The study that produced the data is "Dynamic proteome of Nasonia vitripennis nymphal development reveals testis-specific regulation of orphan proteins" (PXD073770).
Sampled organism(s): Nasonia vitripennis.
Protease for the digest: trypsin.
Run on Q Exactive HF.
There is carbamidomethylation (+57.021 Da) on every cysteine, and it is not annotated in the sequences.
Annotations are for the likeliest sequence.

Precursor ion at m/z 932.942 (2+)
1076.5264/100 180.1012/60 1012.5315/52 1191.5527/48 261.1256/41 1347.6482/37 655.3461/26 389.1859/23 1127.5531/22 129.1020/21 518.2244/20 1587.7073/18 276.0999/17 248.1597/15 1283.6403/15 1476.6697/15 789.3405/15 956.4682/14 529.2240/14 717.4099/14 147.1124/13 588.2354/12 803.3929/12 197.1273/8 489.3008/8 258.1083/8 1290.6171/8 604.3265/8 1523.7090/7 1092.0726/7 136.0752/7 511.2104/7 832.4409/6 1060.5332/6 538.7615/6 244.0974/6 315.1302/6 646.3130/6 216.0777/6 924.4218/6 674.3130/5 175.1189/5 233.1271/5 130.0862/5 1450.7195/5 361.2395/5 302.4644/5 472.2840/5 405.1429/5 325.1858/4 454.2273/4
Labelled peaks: 147.1124 -> y1 +K | 248.1597 -> y2 +T | 361.2395 -> y3 +L | 489.3008 -> y4 +Q | 604.3265 -> y5 +D | 717.4099 -> y6 +L | 832.4409 -> y7 +D | 1076.5264 -> y9 +PM(+15.99) | 538.7615 -> y9++ | 1191.5527 -> y10 +D | 1290.6171 -> y11 +V | 1347.6482 -> y12 +G | 1476.6697 -> y13 +E | 261.1256 -> b2 +LM(+15.99) | 389.1859 -> b3 +Q | 518.2244 -> b4 +E | 674.3130 -> b6 +GV | 789.3405 -> b7 +D | 129.1020 -> y1-H2O | 130.0862 -> y1-NH3 | 1012.5315 -> y9-CH4SO | 1127.5531 -> y10-CH4SO | 1283.6403 -> y12-CH4SO | 1587.7073 -> y14-NH3 | 197.1273 -> b2-CH4SO | 325.1858 -> b3-CH4SO | 454.2273 -> b4-CH4SO | 233.1271 -> a2 | 924.4218 -> precursor-NH3++ | 258.1083 -> internal QE | 276.0999 -> internal M(+15.99)Q | 315.1302 -> internal QEG | 405.1429 -> internal M(+15.99)QE
Call: LM(+15.99)QEGVDPM(+15.99)DLDQLTK
Reliability: 0.99
Modifications: oxidation on M2 and oxidation on M9
Monoisotopic mass: 1863.8594 Da
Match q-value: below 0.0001
Measured neutral mass: 1863.869 Da
Order not shown by the fragments: L1-M2, P8-M9